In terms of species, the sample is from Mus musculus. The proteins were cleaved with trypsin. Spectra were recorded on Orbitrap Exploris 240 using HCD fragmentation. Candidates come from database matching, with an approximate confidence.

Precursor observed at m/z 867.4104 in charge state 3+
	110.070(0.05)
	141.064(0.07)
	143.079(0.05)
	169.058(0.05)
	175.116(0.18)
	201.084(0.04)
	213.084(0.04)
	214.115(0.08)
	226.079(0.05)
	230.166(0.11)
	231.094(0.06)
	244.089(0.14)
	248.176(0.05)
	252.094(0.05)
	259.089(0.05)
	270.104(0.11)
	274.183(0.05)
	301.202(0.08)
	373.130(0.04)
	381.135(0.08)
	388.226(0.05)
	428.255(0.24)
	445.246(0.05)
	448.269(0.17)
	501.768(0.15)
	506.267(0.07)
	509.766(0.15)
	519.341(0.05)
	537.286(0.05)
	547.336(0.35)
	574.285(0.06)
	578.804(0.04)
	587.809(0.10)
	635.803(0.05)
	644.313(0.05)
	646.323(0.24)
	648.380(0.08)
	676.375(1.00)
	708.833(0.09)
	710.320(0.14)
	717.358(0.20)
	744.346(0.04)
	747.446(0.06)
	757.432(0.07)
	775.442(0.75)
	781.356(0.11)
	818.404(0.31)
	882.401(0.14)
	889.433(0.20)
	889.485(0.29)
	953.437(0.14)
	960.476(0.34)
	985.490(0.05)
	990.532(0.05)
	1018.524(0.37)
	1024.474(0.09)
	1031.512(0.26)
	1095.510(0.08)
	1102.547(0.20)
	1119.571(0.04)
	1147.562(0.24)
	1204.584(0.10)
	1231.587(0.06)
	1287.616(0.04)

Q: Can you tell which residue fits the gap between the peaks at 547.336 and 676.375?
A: Here the gap is 129.039, a match for glutamate (E) with its residue mass of 129.043.

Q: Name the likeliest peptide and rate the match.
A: (tmt)-AFVEVNEEGTEAAAATAGM(ox)MTVR 90%; else (tmt)-AFVEVNEEGTEAAAATAGMM(ox)TVR 5%

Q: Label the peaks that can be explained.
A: 143.079 (internal AA), 175.116 (y1), 201.084 (internal EA), 213.084 (internal TE-H2O), 214.115 (internal VN), 226.079 (internal NE-H2O), 230.166 (cleaved tag), 231.094 (internal TE), 244.089 (internal NE), 259.089 (internal EE), 274.183 (y2), 301.202 (b1), 373.130 (internal NEE), 448.269 (b2), 506.267 (y4), 519.341 (a3), 547.336 (b3), 646.323 (y6-CH4SO), 648.380 (a4), 676.375 (b4), 710.320 (y6), 717.358 (y7-CH4SO), 747.446 (a5), 757.432 (b5-H2O), 775.442 (b5), 781.356 (y7), 818.404 (y8-CH4SO), 882.401 (y8), 889.485 (b6), 953.437 (y9), 960.476 (y10-CH4SO), 990.532 (a7), 1018.524 (b7), 1024.474 (y10), 1031.512 (y11-CH4SO), 1095.510 (y11), 1102.547 (y12-CH4SO), 1119.571 (a8), 1147.562 (b8), 1204.584 (b9), 1231.587 (y13-CH4SO), 1287.616 (b10-H2O)

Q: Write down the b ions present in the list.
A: b1, b2, b3, b4, b5, b6, b7, b8 and b9.

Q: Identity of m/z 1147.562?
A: Ion: b8. m/z: 1147.562. Corresponds to the first 8 residues (AFVEVNEE), charge 1+.

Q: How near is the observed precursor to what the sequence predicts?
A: The m/z should be 867.4226 in theory, so the error is -14.1 ppm.

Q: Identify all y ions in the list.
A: y1, y2, y4, y6, y7, y8, y9, y10 and y11.